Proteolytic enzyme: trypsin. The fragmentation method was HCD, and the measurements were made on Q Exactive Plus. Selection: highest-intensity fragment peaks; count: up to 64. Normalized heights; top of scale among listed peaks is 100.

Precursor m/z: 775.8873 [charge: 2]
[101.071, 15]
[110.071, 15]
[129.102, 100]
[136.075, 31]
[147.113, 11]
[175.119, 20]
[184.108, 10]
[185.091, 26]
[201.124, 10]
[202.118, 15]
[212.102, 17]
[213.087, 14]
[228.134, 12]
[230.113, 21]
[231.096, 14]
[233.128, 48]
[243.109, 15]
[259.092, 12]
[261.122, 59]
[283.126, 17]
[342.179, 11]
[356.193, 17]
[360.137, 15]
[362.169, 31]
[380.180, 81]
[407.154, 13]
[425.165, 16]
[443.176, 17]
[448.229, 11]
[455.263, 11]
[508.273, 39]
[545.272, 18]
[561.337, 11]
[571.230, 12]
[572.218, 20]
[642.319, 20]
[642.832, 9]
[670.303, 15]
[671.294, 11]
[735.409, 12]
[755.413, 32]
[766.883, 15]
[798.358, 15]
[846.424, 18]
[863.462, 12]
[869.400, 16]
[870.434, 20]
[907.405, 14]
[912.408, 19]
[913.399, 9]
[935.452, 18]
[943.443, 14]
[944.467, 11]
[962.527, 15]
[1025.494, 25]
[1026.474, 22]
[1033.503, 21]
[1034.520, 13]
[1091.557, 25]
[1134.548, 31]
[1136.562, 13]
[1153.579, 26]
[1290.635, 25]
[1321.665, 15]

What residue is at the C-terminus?
T (threonine).

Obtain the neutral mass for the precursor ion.
It is 1549.760 Da, since (m/z − 1.00728) × 2 gives that value.

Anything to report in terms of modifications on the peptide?
No, nothing to report.

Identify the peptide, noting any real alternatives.
1. QTTEEVQNLKPYT | 99%

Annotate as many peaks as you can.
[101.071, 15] [a1]
[110.071, 15] [unknown]
[129.102, 100] [unknown]
[136.075, 31] [imm. Y]
[147.113, 11] [unknown]
[175.119, 20] [unknown]
[184.108, 10] [unknown]
[185.091, 26] [unknown]
[201.124, 10] [unknown]
[202.118, 15] [a2]
[212.102, 17] [b2-H2O]
[213.087, 14] [b2-NH3]
[228.134, 12] [int. VQ]
[230.113, 21] [b2]
[231.096, 14] [int. TE]
[233.128, 48] [int. PY-CO]
[243.109, 15] [int. QN]
[259.092, 12] [int. EE]
[261.122, 59] [int. PY]
[283.126, 17] [y2]
[342.179, 11] [int. VQN]
[356.193, 17] [int. QNL]
[360.137, 15] [int. TEE]
[362.169, 31] [y3-H2O]
[380.180, 81] [y3]
[407.154, 13] [unknown]
[425.165, 16] [unknown]
[443.176, 17] [b4-NH3]
[448.229, 11] [unknown]
[455.263, 11] [int. VQNL]
[508.273, 39] [y4]
[545.272, 18] [unknown]
[561.337, 11] [unknown]
[571.230, 12] [b5-H2O]
[572.218, 20] [b5-NH3]
[642.319, 20] [unknown]
[642.832, 9] [unknown]
[670.303, 15] [b6-H2O]
[671.294, 11] [b6-NH3]
[735.409, 12] [y6]
[755.413, 32] [unknown]
[766.883, 15] [precursor-H2O 2+]
[798.358, 15] [b7-H2O]
[846.424, 18] [y7-NH3]
[863.462, 12] [y7]
[869.400, 16] [unknown]
[870.434, 20] [unknown]
[907.405, 14] [unknown]
[912.408, 19] [b8-H2O]
[913.399, 9] [b8-NH3]
[935.452, 18] [unknown]
[943.443, 14] [unknown]
[944.467, 11] [unknown]
[962.527, 15] [y8]
[1025.494, 25] [b9-H2O]
[1026.474, 22] [b9-NH3]
[1033.503, 21] [unknown]
[1034.520, 13] [unknown]
[1091.557, 25] [y9]
[1134.548, 31] [unknown]
[1136.562, 13] [unknown]
[1153.579, 26] [b10-H2O]
[1290.635, 25] [unknown]
[1321.665, 15] [y11]

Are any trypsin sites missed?
It has none.